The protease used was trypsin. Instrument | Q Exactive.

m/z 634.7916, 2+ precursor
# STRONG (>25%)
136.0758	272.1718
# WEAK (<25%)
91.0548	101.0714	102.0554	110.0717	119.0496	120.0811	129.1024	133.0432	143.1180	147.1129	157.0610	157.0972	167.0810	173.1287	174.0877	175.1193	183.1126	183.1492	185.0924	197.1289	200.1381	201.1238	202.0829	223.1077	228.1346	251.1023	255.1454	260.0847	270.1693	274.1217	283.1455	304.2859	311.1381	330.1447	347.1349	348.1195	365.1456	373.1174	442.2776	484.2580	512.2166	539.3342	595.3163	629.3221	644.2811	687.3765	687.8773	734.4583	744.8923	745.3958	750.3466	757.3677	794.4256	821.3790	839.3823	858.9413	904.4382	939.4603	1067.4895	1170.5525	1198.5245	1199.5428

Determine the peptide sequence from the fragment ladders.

For precursor m/z 634.7916 and charge 2+: neutral mass 1267.569 Da.

y-ion series, C-terminus onward, starting at 19.018 (water plus a proton):
y1 175.1193: +156.1015 = R
y2 272.1718: +97.0525 = P
y4 484.2580: +212.0862 = perhaps D + P (order unknown)
y5 644.2811: +160.0231 = C(+57.02)
y6 757.3677: +113.0866 = L/I
y7 904.4382: +147.0705 = F
y8 1067.4895: +163.0513 = Y
From the last y ion up to MH+: 201.09 = perhaps N + S (order unknown)

Starting from a proton (1.007), the b series reads from the N-terminus:
b2 202.0829: +201.0756 = perhaps N + S (order unknown)
b3 365.1456: +163.0627 = Y
b4 512.2166: +147.0710 = F

So far the sequence reads {201.0756}YFLC(+57.02){212.0862}PR, with masses in place of the unread parts. L is written for L/I.

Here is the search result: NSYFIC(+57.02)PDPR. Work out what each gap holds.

NS weighs 201.075, for the gap of 201.0756.
PD weighs 212.080, for the gap of 212.0862.
Its calculated mass is 1267.566 Da, and the precursor gives 1267.569.

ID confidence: 0.99
Ion assignments:
Imm-F 120.0811
Imm-C(cam) 133.0432
Imm-Y 136.0758
a2 174.0877
y1 175.1193
b2 202.0829
internal-SY-CO 223.1077
internal-SY 251.1023
y2-NH3 255.1454
y2 272.1718
internal-IC(+57.02) 274.1217
internal-YF-CO 283.1455
internal-YF 311.1381
b3-H2O 347.1349
b3-NH3 348.1195
b3 365.1456
internal-C(+57.02)PD 373.1174
y4 484.2580
b4 512.2166
y5 644.2811
y6 757.3677
y7 904.4382
y8 1067.4895